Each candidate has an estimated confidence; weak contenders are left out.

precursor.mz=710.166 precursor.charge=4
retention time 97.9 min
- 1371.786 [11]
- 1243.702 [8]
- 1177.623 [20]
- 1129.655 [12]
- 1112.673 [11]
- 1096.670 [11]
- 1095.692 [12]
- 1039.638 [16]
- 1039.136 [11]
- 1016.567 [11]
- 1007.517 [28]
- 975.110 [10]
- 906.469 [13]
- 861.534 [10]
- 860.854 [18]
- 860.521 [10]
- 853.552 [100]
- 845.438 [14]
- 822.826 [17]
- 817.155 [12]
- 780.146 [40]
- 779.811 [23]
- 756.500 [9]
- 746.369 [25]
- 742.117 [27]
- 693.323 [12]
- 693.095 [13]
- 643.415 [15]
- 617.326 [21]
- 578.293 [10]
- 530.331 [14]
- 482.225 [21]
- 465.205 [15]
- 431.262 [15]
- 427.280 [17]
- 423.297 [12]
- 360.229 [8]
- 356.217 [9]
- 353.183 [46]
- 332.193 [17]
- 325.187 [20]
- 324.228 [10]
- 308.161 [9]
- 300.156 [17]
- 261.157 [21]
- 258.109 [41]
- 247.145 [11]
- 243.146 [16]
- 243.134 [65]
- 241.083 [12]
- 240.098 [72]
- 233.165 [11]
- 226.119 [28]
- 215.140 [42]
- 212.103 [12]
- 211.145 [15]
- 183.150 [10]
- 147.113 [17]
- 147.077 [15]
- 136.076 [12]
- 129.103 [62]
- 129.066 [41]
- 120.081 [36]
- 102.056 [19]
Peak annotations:
mz,ion
147.113,y1 +K
261.157,y2 +N
332.193,y3 +A
431.262,y4 +V
530.331,y5 +V
643.415,y6 +I
756.500,y7 +L
853.552,y8 +P
427.280,y8++
1095.692,y10 +NK
975.110,y17++
1039.136,y18++ +Q
693.095,y18+++
1112.673,y19++ +F
742.117,y19+++
779.811,y20+++ +L
822.826,y21+++ +E
860.521,y22+++ +L
258.109,b2 +EQ
129.103,y1-H2O
243.146,y2-H2O
240.098,b2-H2O
241.083,b2-NH3
353.183,b3-H2O
482.225,b4-H2O
102.056,a1
183.150,int PL-CO
211.145,int PL
215.140,int LE-CO
243.134,int LE
324.228,int PLI
356.217,int LEL
423.297,int PLIV
120.081,imm. F
780.146,y20+++ iso1
860.854,y22+++ iso1
1039.638,y18++ iso1
Plausible peptides: {"EQLELFQNIRPLFINKPLIVVANK isolated at M+1": "90%"}
PTMs: none; Molecular formula: C133H218N34O34; Calculated mass: 2835.6375 Da; Bonds covered: 15 of 23; Order taken from the database: E1-Q2, N8-I14, N15-K16

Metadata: Sample from Homo sapiens. Experimental condition: material: kidney tissue; method: LC-MS/MS, Q Exactive HF. Protease used: trypsin. Ion dissociation was performed by HCD.